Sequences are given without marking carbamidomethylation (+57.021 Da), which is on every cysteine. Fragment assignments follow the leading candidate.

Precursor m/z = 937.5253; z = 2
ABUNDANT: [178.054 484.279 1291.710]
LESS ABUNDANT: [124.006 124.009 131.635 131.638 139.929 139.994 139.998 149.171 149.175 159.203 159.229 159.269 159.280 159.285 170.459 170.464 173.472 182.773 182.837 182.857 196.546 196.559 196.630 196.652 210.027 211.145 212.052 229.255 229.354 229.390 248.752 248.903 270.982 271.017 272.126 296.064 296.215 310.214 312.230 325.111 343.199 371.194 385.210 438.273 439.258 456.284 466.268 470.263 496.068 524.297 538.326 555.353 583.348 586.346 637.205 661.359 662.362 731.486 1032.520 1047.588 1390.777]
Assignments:
1047.588  y9
524.297  y9++
1291.710  y11
1390.777  y12
272.126  b3
371.194  b4
484.279  b5
583.348  b6
466.268  b5-H2O
343.199  a4
456.284  a5
555.353  a6
310.214  int LVP
312.230  int VVL
Proposed sequence: GDVVLVPFPFSNQTIIK
Match probability: 90%
PTMs: none
Theoretical neutral mass: 1873.0349 Da
Mass error: +0.6 ppm
Share of listed intensity explained: 43%
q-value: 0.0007
Measured neutral mass: 1873.036 Da
Residues whose order the peaks leave open: G1-V3, P7-F8, P9-K17

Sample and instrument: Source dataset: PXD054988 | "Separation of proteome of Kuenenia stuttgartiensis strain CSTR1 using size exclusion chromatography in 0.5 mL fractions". The sample analysed here came from Candidatus Kuenenia stuttgartensis. Sample details: run type: fraction series; strain: CSTR1; material: cell extract; extract: size exclusion fraction F18 (0.5 mL); fraction: F18. The peptides come from proteins digested with trypsin. Setup: Orbitrap Fusion, HCD.